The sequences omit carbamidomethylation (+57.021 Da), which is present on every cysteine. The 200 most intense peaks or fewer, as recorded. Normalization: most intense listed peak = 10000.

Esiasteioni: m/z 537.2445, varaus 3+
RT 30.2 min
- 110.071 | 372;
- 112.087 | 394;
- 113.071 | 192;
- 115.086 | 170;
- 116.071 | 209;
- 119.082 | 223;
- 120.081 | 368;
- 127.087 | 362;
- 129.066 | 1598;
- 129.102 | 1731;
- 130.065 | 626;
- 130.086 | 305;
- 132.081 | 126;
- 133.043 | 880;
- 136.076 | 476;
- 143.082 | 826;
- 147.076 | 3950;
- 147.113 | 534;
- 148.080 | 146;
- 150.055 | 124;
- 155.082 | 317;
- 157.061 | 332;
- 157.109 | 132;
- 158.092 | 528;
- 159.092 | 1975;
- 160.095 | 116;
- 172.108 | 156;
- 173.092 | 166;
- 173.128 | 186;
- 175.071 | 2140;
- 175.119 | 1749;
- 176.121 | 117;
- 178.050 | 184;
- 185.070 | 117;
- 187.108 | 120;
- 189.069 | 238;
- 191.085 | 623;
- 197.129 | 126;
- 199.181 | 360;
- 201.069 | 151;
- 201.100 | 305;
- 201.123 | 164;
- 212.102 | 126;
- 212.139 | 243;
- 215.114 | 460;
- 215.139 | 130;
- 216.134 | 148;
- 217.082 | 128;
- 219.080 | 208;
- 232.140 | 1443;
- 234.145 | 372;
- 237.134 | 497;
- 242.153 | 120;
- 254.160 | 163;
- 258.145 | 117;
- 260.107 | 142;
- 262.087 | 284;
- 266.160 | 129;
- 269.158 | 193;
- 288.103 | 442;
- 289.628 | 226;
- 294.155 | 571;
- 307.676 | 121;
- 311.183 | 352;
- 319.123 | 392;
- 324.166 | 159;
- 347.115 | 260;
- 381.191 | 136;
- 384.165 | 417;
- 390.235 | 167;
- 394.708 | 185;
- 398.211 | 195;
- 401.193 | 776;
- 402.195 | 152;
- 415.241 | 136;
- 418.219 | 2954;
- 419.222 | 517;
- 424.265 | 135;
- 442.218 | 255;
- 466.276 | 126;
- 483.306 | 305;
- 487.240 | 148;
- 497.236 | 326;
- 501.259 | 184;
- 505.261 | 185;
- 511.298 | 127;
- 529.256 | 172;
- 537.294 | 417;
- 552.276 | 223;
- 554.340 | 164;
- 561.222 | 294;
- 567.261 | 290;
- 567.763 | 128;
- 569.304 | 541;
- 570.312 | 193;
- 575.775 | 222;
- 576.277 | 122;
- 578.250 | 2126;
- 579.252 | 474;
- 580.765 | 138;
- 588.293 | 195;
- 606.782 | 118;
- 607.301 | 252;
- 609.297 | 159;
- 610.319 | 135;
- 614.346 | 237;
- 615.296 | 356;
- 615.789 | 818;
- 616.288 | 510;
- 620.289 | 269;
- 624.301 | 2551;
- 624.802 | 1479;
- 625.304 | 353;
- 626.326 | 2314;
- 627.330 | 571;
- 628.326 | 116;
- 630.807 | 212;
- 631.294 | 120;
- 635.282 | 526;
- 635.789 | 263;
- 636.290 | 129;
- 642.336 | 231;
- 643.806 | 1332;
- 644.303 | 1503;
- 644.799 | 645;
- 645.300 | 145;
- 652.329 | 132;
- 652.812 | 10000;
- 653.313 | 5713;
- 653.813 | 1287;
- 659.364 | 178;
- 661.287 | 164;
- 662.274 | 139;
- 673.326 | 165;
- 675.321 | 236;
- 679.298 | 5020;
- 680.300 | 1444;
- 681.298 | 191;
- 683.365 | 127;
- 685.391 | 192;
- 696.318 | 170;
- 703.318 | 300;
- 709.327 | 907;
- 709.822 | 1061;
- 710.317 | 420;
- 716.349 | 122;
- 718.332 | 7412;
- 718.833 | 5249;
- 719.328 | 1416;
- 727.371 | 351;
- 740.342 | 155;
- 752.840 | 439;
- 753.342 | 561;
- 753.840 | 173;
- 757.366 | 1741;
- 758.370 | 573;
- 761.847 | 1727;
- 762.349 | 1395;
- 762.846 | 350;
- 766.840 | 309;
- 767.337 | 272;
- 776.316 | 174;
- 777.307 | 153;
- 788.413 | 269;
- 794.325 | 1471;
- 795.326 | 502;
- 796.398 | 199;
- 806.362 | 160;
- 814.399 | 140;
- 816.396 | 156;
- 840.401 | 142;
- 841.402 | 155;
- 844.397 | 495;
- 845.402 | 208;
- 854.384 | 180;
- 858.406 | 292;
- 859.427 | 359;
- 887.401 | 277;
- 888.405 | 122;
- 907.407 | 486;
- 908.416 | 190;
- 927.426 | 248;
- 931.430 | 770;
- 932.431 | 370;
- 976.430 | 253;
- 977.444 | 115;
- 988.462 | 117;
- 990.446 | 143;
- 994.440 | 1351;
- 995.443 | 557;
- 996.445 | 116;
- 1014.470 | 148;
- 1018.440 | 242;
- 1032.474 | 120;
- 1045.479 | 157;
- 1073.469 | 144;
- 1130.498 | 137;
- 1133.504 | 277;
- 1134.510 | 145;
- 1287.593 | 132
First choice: SSMGPRSLDTCWGR (99%)
Chemical formula: C65H104N22O22S2; Calculated monoisotopic mass: 1608.7137 Da; Error: -1.3 ppm; Matched intensity: 74%; Cleavages seen: 13 of 13; Neutral mass: 1608.712 Da; Residues whose order the peaks leave open: none
Annotation: 652.812 -> y11^2, 718.332 -> y12^2, 653.313 -> y11^2 isotope, 718.833 -> y12^2 isotope, 679.298 -> y5, 147.076 -> a2, 418.219 -> y3, 624.301 -> y10^2, 175.071 -> b2, 578.250 -> y4, 159.092 -> imm(W), 175.119 -> y1, 761.847 -> y13^2, 644.303 -> y11-NH3^2, 624.802 -> y10^2 isotope, 794.325 -> y6, 680.300 -> y5 isotope, 232.140 -> y2, 719.328 -> y12^2 2nd isotope, 762.349 -> y13^2 isotope, 994.440 -> y8, 643.806 -> y11-H2O^2, 653.813 -> y11^2 2nd isotope, 709.822 -> y12-NH3^2, 709.327 -> y12-H2O^2, 133.043 -> imm(C(cam)), 615.789 -> y10-NH3^2, 401.193 -> y3-NH3, 931.430 -> b9, 644.799 -> y11-NH3^2 isotope, 191.085 -> internal SM-CO, 753.342 -> y13-H2O^2 isotope, 995.443 -> y8 isotope, 569.304 -> internal PRSLD, 158.092 -> y1-NH3, 419.222 -> y3 isotope, 616.288 -> y10-NH3^2 isotope, 795.326 -> y6 isotope, 907.407 -> y7, 579.252 -> y4 isotope, 215.114 -> y2-NH3, 288.103 -> b3-H2O, 752.840 -> y13-H2O^2, 112.087 -> imm(R-NH3), 319.123 -> internal CW-CO, 932.431 -> b9 isotope, 127.087 -> internal GP-CO, 615.296 -> y10-H2O^2, 625.304 -> y10^2 2nd isotope, 311.183 -> internal GPR, 762.846 -> y13^2 2nd isotope, 157.061 -> b2-H2O, 155.082 -> internal GP, 201.100 -> y3-NH3^2, 703.318 -> b7, 561.222 -> y4-NH3, 567.261 -> y9-NH3^2, 262.087 -> internal TC, 788.413 -> a8, 347.115 -> internal CW, 976.430 -> y8-H2O, 189.069 -> internal MG, 675.321 -> a7, 289.628 -> y4^2, 575.775 -> y9^2, 219.080 -> internal SM, 570.312 -> internal PRSLD isotope, 681.298 -> y5 2nd isotope, 908.416 -> y7 isotope, 173.128 -> internal SL-CO, 776.316 -> y6-H2O, 753.840 -> y13-H2O^2 2nd isotope, 201.123 -> internal SL, 661.287 -> y5-H2O, 254.160 -> internal PR, 816.396 -> b8, 402.195 -> y3-NH3 isotope, 201.069 -> internal SM-H2O, 1014.470 -> b10-H2O, 148.080 -> a2 isotope, 645.300 -> y11-NH3^2 2nd isotope, 662.274 -> y5-NH3, 157.109 -> y1-H2O, 1287.593 -> y11-NH3, 567.763 -> y9-NH3^2 isotope, 217.082 -> internal DT, 576.277 -> y9^2 isotope, 1032.474 -> b10, 176.121 -> y1 isotope, 996.445 -> y8 2nd isotope, 160.095 -> imm(W) isotope

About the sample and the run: Conditions of this sample: run type: standard. Method used for fragmentation: HCD. The sample consists of synthetic peptides.